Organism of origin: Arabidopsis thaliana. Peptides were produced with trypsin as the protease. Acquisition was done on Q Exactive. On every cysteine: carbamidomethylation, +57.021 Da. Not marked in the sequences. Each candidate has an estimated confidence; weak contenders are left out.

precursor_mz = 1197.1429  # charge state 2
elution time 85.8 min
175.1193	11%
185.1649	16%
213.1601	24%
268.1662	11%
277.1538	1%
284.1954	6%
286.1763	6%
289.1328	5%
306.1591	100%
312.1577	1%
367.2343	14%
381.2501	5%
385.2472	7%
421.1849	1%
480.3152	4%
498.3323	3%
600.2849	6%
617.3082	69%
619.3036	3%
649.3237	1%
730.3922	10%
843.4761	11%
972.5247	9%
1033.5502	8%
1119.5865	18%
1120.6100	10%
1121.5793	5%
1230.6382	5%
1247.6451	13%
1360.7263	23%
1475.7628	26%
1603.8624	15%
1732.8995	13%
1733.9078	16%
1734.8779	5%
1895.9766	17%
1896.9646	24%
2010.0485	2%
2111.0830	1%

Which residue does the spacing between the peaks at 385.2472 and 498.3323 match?
Taking the difference yields 113.0851, in agreement with leucine or isoleucine (L/I), residue mass 113.0841.

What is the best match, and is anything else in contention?
VLATLYEKDLQFELIPVDMR
Confidence in the match: 99%

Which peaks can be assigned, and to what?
{"175.1193": "y1", "306.1591": "y2", "421.1849": "y3", "617.3082": "y5", "730.3922": "y6", "843.4761": "y7", "972.5247": "y8", "1119.5865": "y9", "1247.6451": "y10", "1360.7263": "y11", "1475.7628": "y12", "1603.8624": "y13", "1732.8995": "y14", "1895.9766": "y15", "213.1601": "b2", "284.1954": "b3", "385.2472": "b4", "498.3323": "b5", "1033.5502": "b9", "289.1328": "y2-NH3", "600.2849": "y5-NH3", "1230.6382": "y10-NH3", "367.2343": "b4-H2O", "480.3152": "b5-H2O", "185.1649": "a2", "268.1662": "internal LAT-H2O", "277.1538": "internal LY", "286.1763": "internal LAT", "312.1577": "internal PVD", "1733.9078": "y14 M+1", "1896.9646": "y15 M+1"}

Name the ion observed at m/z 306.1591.
m/z 306.1591 = y2; the last 2 residues (MR), charge 1+.

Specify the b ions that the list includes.
b2, b3, b4, b5 and b9.